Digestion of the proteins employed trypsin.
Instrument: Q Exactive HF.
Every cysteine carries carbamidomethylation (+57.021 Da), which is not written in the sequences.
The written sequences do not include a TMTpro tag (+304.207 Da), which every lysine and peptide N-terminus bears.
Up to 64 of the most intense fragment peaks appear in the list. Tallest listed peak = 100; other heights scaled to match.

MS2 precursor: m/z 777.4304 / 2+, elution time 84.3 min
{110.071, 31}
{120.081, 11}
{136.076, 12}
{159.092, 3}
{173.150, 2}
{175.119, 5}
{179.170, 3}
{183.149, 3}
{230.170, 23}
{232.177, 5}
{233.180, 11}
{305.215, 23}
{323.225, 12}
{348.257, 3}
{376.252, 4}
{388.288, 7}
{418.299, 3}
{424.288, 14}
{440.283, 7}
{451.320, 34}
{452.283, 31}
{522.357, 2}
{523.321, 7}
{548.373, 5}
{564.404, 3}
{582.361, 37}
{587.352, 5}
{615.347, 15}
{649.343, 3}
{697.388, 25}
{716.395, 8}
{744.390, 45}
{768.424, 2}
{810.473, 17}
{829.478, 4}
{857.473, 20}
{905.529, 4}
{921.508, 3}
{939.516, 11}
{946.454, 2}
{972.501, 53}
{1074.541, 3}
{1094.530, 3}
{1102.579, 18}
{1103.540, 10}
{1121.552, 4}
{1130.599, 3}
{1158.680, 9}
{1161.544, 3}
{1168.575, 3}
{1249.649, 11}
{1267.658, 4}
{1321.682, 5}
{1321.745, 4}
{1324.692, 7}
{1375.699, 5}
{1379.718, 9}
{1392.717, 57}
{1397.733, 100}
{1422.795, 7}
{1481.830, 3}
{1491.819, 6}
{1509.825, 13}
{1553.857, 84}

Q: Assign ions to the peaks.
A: 120.081 imm F | 136.076 imm Y | 305.215 cleaved tag | 424.288 a1+ | 451.320 y1+ | 452.283 b1+ | 582.361 y2+ | 587.352 a2+ | 615.347 b2+ | 697.388 y3+ | 716.395 a3+ | 744.390 b3+ | 768.424 prec-H2O++ | 810.473 y4+ | 829.478 a4+ | 857.473 b4+ | 921.508 y5-H2O+ | 939.516 y5+ | 972.501 b5+ | 1102.579 y6+ | 1103.540 b6+ | 1553.857 prec+

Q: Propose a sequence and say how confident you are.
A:
  FYEIDMK 0.99

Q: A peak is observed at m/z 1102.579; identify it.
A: m/z 1102.579 corresponds to y6+, i.e. the last 6 residues (YEIDMK), charge 1+.

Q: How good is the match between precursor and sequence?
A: theoretical_mz=777.4301; error=+0.4 ppm.

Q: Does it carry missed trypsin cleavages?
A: No, none.

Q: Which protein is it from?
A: Citron rho-interacting kinase (Cit, E9PSL7), residues 1777 to 1783.